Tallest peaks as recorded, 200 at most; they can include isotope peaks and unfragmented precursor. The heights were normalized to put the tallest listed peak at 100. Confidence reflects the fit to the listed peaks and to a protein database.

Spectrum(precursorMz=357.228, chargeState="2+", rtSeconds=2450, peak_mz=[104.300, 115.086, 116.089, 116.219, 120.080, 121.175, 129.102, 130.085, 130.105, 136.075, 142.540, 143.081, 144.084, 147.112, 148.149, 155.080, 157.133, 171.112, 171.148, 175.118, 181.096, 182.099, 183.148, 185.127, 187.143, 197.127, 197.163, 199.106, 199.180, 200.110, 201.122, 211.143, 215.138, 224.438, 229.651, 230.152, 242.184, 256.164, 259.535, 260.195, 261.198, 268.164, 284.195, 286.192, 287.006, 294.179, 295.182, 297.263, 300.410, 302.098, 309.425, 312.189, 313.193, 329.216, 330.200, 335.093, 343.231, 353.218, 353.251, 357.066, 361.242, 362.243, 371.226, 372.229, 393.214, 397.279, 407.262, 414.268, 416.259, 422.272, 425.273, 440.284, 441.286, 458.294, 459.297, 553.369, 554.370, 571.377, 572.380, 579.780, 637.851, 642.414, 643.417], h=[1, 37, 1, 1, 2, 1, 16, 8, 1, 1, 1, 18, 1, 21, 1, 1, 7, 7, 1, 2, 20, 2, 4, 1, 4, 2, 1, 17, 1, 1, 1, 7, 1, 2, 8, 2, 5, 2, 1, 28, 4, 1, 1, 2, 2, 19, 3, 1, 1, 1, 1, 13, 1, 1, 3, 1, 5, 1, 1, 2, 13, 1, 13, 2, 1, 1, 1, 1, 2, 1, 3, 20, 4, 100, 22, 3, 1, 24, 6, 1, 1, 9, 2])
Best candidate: AAIPTIK
ID confidence: good
Mods: none
Formula: C33H60N8O9
Calculated mass: 712.4483 Da
Intensity explained: 90%
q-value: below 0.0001
Observed mass: 712.441 Da
Order not fixed by the main ion series: none
Peak assignments: a(2) (115.09), a(2)+i (116.09), y(1)-18 (129.10), y(1)-17 (130.09), y(1)-18+i (130.11), b(2) (143.08), b(2)+i (144.08), y(1) (147.11), internal-AI-28 (157.13), internal-PT-28 (171.11), internal-PT-18 (181.10), internal-PT-18+i (182.10), internal-IP-28 (183.15), internal-AI (185.13), internal-TI-28 (187.14), internal-TI-18 (197.13), internal-PT (199.11), internal-PT+i (200.11), internal-IP (211.14), internal-TI (215.14), y(4)^2 (229.65), y(4)^2+i (230.15), y(2)-18 (242.18), b(3) (256.16), y(2) (260.20), y(2)+i (261.20), y(5)^2 (286.19), internal-IPT-18 (294.18), internal-IPT-18+i (295.18), internal-IPT (312.19), internal-IPT+i (313.19), y(3)-18 (343.23), b(4) (353.22), y(3) (361.24), y(3)+i (362.24), internal-IPTI (425.27), y(4)-18 (440.28), y(4)-18+i (441.29), y(4) (458.29), y(4)+i (459.30), y(5)-18 (553.37), y(5)-18+i (554.37), y(5) (571.38), y(5)+i (572.38), y(6) (642.41), y(6)+i (643.42)

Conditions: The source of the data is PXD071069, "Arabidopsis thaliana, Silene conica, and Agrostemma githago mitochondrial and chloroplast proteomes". Sample details: organism: Arabidopsis thaliana; strain: Col-0; material: purified chloroplasts from rosette leaves; time: about 9 weeks after sowing; medium: potting mix, short day (10 h light); extract: PreOmics iST lysis, S-trap tryptic digest. Digestion: trypsin. Tandem mass spectra were obtained on Q Exactive HF by means of HCD fragmentation.